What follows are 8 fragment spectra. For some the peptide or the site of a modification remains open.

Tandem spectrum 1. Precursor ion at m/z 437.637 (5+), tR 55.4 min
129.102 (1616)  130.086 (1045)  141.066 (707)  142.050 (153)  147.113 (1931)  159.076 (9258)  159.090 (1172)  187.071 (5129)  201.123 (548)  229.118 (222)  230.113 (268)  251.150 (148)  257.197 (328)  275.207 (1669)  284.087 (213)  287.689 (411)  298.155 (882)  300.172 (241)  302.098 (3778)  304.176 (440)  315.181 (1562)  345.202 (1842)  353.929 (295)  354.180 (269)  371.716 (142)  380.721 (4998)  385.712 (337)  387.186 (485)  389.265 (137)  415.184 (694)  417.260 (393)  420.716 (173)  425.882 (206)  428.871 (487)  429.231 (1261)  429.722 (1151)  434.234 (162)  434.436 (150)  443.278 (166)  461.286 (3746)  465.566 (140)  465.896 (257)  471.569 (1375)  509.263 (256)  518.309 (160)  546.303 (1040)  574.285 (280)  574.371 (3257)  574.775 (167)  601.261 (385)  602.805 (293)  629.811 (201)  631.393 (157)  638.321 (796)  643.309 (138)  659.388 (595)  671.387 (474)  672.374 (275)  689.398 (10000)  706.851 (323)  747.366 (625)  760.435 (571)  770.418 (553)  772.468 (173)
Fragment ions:
147.113,y1 +K
602.805,y9++
638.321,y10++ +A
425.882,y10+++
706.851,y11++ +H
471.569,y11+++
509.263,y12+++ +L
304.176,b2 +RF
417.260,b3 +L
546.303,b4 +E
659.388,b5 +I
772.468,b6 +L
129.102,y1-H2O
130.086,y1-NH3
629.811,y10-NH3++
389.265,a3
518.309,a4
631.393,a5
434.234,prec-NH3^5
434.436,prec-NH3^5 13C
Top candidate: RFLEILHAYQRGHREMK - very likely
PTMs: none
Organism: Trichoplusia ni

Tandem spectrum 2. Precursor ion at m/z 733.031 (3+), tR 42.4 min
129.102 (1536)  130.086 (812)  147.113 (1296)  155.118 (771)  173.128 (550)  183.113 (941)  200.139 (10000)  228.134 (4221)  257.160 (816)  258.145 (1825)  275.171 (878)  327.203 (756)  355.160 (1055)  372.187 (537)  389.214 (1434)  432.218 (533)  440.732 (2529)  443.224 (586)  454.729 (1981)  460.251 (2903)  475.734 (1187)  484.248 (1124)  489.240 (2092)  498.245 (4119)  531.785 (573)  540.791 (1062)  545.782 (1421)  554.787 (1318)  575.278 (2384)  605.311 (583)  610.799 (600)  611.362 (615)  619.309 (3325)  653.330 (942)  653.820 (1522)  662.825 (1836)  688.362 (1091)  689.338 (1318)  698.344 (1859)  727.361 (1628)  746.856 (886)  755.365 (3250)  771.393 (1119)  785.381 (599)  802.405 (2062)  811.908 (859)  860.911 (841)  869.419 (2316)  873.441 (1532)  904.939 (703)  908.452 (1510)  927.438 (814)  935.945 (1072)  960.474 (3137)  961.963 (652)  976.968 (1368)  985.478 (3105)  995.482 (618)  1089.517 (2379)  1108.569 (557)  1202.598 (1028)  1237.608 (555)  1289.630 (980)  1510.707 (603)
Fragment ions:
147.113,y1 +K
275.171,y2 +Q
389.214,y3 +N
460.251,y4 +A
575.278,y5 +D
688.362,y6 +I
802.405,y7 +N
873.441,y8 +A
960.474,y9 +S
1089.517,y10 +E
1202.598,y11 +L
1289.630,y12 +S
935.945,y16++
985.478,y17++ +V
228.134,b2 +NI
327.203,b3 +V
611.362,b5 +QR
771.393,b6 +C[+57.0215]
908.452,b7 +H
454.729,b7++
995.482,b8 +S
498.245,b8++
1108.569,b9 +L
554.787,b9++
1237.608,b10 +E
619.309,b10++
662.825,b11++ +S
698.344,b12++ +A
755.365,b13++ +N
811.908,b14++ +I
869.419,b15++ +D
904.939,b16++ +A
961.963,b17++ +N
129.102,y1-H2O
130.086,y1-NH3
257.160,y2-H2O
258.145,y2-NH3
372.187,y3-NH3
443.224,y4-NH3
785.381,y7-NH3
927.438,y16-NH3++
976.968,y17-NH3++
489.240,b8-H2O++
545.782,b9-H2O++
610.799,b10-NH3++
653.820,b11-H2O++
689.338,b12-H2O++
746.856,b13-NH3++
860.911,b15-NH3++
200.139,a2
727.361,prec-NH3+++
Top candidate: NIVQRC[+57.0215]HSLESANIDANQK - near certain
PTMs: carbamidomethylation on C6
Organism: Trichoplusia ni

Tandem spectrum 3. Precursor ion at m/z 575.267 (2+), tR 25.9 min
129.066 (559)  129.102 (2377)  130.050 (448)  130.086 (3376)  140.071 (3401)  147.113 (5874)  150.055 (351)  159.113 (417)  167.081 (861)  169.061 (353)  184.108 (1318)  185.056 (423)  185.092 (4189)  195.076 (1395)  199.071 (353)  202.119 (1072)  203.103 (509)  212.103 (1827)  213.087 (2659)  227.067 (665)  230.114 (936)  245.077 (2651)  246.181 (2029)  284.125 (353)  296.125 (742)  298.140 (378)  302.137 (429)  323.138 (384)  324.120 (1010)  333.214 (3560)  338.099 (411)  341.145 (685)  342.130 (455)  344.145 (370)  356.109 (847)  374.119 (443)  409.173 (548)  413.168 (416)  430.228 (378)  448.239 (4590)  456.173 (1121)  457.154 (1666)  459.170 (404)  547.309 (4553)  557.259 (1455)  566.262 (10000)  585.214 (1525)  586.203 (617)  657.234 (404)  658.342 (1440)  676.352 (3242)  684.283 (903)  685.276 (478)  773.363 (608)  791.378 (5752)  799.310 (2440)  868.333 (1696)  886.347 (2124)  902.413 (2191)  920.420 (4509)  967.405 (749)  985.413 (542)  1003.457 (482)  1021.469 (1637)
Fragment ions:
147.113,y1 +K
246.181,y2 +V
333.214,y3 +S
448.239,y4 +D
547.309,y5 +V
676.352,y6 +E
791.378,y7 +D
920.420,y8 +E
1021.469,y9 +T
230.114,b2 +QT
129.102,y1-H2O
130.086,y1-NH3
430.228,y4-H2O
658.342,y6-H2O
773.363,y7-H2O
902.413,y8-H2O
1003.457,y9-H2O
212.103,b2-H2O
213.087,b2-NH3
341.145,b3-H2O
342.130,b3-NH3
456.173,b4-H2O
457.154,b4-NH3
585.214,b5-H2O
586.203,b5-NH3
684.283,b6-H2O
799.310,b7-H2O
886.347,b8-H2O
985.413,b9-H2O
202.119,a2
566.262,prec-H2O++
227.067,ED-H2O internal
245.077,ED internal
284.125,VDS-H2O internal
302.137,VDS internal
344.145,DEV internal
356.109,EDE-H2O internal
374.119,EDE internal
459.170,DEVD internal
Top candidate: QTEDEVDSVK - near certain
PTMs: none
Organism: Trichoplusia ni

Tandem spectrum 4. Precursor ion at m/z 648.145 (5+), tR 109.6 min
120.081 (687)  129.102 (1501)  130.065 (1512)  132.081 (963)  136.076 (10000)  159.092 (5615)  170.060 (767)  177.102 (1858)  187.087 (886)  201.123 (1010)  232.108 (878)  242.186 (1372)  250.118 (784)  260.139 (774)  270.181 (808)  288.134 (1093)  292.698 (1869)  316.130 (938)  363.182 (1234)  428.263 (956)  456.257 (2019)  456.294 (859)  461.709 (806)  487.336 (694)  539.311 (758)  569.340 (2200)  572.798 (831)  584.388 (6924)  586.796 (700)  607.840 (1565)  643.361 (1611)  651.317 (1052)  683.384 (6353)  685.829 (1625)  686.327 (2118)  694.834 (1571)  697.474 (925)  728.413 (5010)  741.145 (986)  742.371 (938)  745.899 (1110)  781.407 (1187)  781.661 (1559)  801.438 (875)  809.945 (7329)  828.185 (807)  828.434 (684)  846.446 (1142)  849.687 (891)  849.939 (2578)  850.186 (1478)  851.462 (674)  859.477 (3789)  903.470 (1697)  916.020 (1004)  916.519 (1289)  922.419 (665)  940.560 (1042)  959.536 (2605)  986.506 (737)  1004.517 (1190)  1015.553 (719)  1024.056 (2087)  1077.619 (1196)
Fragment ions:
487.336,y4
584.388,y5 +P
292.698,y5++
697.474,y6 +L
940.560,y8 +NE
1077.619,y9 +H
539.311,y9++
607.840,y10++ +H
643.361,y11++ +A
728.413,y13++ +GI
809.945,y14++ +Y
859.477,y15++ +V
916.020,y16++ +L
959.536,y17++ +S
1024.056,y18++ +E
456.257,b4
569.340,b5 +I
683.384,b6 +N
846.446,b7 +Y
903.470,b8 +G
1004.517,b9 +T
129.102,y1-H2O
801.438,y14-NH3++
1015.553,y18-NH3++
828.434,b7-H2O
986.506,b9-H2O
586.796,b10-H2O++
651.317,b11-H2O++
694.834,b12-H2O++
428.263,a4
201.123,SL internal
260.139,TW-CO internal
288.134,TW internal
316.130,WE internal
136.076,imm(Y)
159.092,imm(W)
916.519,y16++ 13C
Top candidate: ERGIINYGTWESLVYGIAHHNELPALRK - near certain
PTMs: none
Organism: Trichoplusia ni

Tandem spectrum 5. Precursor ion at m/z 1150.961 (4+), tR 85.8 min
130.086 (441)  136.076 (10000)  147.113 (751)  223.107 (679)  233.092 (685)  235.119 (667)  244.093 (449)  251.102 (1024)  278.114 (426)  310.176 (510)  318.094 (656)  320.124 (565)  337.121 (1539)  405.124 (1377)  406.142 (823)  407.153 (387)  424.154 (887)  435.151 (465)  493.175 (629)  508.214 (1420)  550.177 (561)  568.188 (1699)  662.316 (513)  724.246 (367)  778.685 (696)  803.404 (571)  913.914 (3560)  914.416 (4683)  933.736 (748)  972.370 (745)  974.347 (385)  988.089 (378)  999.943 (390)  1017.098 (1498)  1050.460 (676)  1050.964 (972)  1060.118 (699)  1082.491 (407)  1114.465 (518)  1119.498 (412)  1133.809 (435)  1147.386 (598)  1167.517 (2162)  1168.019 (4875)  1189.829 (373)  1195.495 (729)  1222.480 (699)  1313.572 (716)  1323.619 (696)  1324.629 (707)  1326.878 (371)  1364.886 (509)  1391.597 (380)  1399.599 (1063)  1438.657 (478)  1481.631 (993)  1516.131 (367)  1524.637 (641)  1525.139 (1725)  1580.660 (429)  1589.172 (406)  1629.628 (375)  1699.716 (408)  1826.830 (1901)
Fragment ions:
147.113,y1 +K
310.176,y2 +Y
803.404,y6
1323.619,y10
662.316,y10++
1438.657,y11 +D
1826.830,y14 +PQY
913.914,y14++
999.943,y16++ +GD
1050.460,y17++ +T
1167.517,y19++ +PH
778.685,y19+++
1313.572,y21++ +YE
1399.599,y23++ +GD
1524.637,y25++ +SY
1589.172,y26++ +E
337.121,b2 +[+42.0106]-MY
424.154,b3 +S
1147.386,b9
130.086,y1-NH3
1516.131,y25-NH3++
1580.660,y26-NH3++
406.142,b3-H2O
493.175,b4-H2O
223.107,YS-CO internal
233.092,YS-H2O internal
235.119,PH internal
244.093,NE internal
251.102,YS internal
278.114,YN internal
318.094,SDD internal
405.124,SSDD internal
407.153,YNE internal
508.214,PHTGD internal
136.076,imm(Y)
914.416,y14++ 13C
1050.964,y17++ 13C
1168.019,y19++ 13C
1324.629,y10 13C
1525.139,y25++ 13C
Top candidate: [+42.0106]-MYSSDDYNEGGYESYGDYEPHTGDPQYDLEYDRSSYYK - very likely
PTMs: acetylation on the N-terminus
Organism: Trichoplusia ni

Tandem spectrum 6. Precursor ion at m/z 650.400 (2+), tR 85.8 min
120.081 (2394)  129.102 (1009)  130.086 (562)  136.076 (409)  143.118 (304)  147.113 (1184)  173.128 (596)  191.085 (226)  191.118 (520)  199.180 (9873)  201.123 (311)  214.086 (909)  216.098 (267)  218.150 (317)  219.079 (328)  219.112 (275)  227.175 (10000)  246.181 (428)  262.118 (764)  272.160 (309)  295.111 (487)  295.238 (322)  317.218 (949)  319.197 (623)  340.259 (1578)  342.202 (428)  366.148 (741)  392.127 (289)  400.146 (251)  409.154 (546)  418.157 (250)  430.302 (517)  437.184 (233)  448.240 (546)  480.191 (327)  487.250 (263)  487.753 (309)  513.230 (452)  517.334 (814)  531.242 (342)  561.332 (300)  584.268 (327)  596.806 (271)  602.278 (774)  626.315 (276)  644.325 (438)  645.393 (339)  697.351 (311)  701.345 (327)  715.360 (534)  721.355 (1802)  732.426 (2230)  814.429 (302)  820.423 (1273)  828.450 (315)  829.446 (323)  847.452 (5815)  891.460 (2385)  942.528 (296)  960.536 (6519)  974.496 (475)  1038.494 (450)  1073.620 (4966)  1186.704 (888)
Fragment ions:
147.113,y1 +K
246.181,y2 +V
317.218,y3 +A
430.302,y4 +L
517.334,y5 +S
645.393,y6 +Q
732.426,y7 +S
847.452,y8 +D
960.536,y9 +L
1073.620,y10 +I
1186.704,y11 +L
227.175,b2 +IL
340.259,b3 +I
129.102,y1-H2O
130.086,y1-NH3
829.446,y8-H2O
942.528,y9-H2O
199.180,a2
173.128,SL-CO internal
201.123,SL internal
216.098,SQ internal
272.160,SLA internal
342.202,ILD internal
418.157,DSQS internal
Top candidate: ILILDSQSLAVK - near certain
PTMs: none
Organism: Trichoplusia ni

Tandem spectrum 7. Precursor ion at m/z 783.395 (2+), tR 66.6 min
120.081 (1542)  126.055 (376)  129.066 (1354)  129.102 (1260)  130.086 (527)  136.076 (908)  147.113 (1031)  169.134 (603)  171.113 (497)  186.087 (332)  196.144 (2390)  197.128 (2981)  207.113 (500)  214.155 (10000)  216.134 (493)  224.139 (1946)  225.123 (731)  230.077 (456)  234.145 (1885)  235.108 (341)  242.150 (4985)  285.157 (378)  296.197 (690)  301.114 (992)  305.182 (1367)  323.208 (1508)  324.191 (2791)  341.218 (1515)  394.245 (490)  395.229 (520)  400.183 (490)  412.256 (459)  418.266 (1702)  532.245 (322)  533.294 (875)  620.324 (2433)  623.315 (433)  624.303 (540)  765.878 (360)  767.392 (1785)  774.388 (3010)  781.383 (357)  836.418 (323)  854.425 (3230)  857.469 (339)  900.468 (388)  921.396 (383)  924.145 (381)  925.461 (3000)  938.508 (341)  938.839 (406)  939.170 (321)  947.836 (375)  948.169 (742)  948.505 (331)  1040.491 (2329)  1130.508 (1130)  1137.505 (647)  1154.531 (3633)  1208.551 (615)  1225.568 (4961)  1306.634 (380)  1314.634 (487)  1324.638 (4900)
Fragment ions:
147.113,y1 +K
234.145,y2 +S
305.182,y3 +A
418.266,y4 +L
533.294,y5 +D
620.324,y6 +S
767.392,y7 +F
854.425,y8 +S
925.461,y9 +A
1040.491,y10 +D
1154.531,y11 +N
1225.568,y12 +A
1324.638,y13 +V
242.150,b2 +QI
341.218,b3 +V
412.256,b4 +A
129.102,y1-H2O
130.086,y1-NH3
216.134,y2-H2O
836.418,y8-H2O
1137.505,y11-NH3
1208.551,y12-NH3
1306.634,y13-H2O
224.139,b2-H2O
225.123,b2-NH3
323.208,b3-H2O
324.191,b3-NH3
394.245,b4-H2O
395.229,b4-NH3
623.315,b6-H2O
624.303,b6-NH3
781.383,b8-H2O
1130.508,b11-H2O
1314.634,b13-H2O
214.155,a2
774.388,prec-H2O++
171.113,VA internal
186.087,AN internal
207.113,SF-CO internal
230.077,ND internal
235.108,SF internal
285.157,VAN internal
301.114,AND internal
400.183,VAND internal
120.081,imm(F)
Top candidate: QIVANDASFSDLASK - near certain
PTMs: none
Organism: Trichoplusia ni

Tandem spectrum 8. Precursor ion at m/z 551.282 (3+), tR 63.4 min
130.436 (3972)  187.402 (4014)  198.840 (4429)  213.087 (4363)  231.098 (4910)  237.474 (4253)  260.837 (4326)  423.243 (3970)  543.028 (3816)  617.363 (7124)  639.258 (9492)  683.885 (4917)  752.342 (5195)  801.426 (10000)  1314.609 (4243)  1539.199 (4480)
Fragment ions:
639.258,y5
752.342,y6 +I
801.426,b7
Top candidate: LGDRVPYVIC[+57.0215]C[+57.0215]ATK - toss-up

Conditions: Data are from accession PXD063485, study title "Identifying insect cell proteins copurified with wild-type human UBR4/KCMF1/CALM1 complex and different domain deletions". The sample was taken from Trichoplusia ni. Sample conditions: strain: High Five cells; material: purified recombinant human UBR4/KCMF1/CALM1 complex with copurified insect proteins; extract: HisTrap affinity and size-exclusion purification. Enzyme used for proteolysis: trypsin. Acquisition: HCD on Orbitrap Exploris 480.